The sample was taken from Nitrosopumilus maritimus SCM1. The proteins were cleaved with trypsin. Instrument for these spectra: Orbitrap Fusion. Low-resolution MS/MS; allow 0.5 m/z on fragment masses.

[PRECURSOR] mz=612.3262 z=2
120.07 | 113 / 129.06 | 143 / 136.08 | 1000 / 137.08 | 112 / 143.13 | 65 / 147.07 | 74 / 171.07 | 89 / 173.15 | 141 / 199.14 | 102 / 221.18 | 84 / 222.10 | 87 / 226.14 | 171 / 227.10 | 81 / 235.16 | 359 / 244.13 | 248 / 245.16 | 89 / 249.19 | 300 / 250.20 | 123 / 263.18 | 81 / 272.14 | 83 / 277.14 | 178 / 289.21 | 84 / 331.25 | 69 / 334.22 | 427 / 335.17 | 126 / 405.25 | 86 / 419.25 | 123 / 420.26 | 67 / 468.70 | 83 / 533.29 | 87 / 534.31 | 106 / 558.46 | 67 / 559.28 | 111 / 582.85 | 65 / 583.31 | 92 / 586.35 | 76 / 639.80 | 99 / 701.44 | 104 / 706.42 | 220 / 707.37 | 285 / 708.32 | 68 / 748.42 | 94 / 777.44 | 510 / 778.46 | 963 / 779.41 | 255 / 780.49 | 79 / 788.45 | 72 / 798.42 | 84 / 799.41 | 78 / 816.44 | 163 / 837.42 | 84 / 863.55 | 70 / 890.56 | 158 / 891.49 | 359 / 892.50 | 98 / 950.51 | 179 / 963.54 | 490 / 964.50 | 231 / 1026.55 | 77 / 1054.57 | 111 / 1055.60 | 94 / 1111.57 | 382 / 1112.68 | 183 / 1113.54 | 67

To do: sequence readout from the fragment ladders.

Precursor neutral mass is 1222.638 Da (m/z 612.3262, charge state 2+).

Reading from the C-terminal end, the y series starts at water plus a proton (19.018):
y1 147.07: +128.05 = K/Q
y2 244.13: +97.06 = P
y3 331.25: +87.12 = S
y5 559.28: +228.03 = a gap that could be D + L/I, or E + V, or M + P, or N + N
y6 706.42: +147.14 = F
y7 777.44: +71.02 = A
y8 890.56: +113.12 = L/I
End of the y ladder to MH+: 333.09 = a gap that could be F + W, or M(+15.99) + W

Series: b; read from: N-terminus; start: a proton (1.007):
b2 171.07: +170.06 = a gap that could be A + V, or G + L/I
b3 334.22: +163.15 = Y

Putting the steps together: [gap 170.06]YLAF[gap 228.03]SP(K/Q). This is not a full sequence. I and L are not distinguished.

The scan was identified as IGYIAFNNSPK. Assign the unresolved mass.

170.06 = IG (calculated 170.106)
228.03 = NN (calculated 228.086)
Calculated mass 1222.635 Da; observed 1222.638 Da.

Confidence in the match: confident, 99%
Ions assigned:
- F immonium, 120.07
- y1-H2O, 129.06
- Y immonium, 136.08
- a2, 143.13
- y1, 147.07
- b2, 171.07
- y2-H2O, 226.14
- y2, 244.13
- y3, 331.25
- b3, 334.22
- a4, 419.25
- y5, 559.28
- y6, 706.42
- y7, 777.44
- y8, 890.56
- b9-NH3, 963.54
- b9-NH3 iso1, 964.50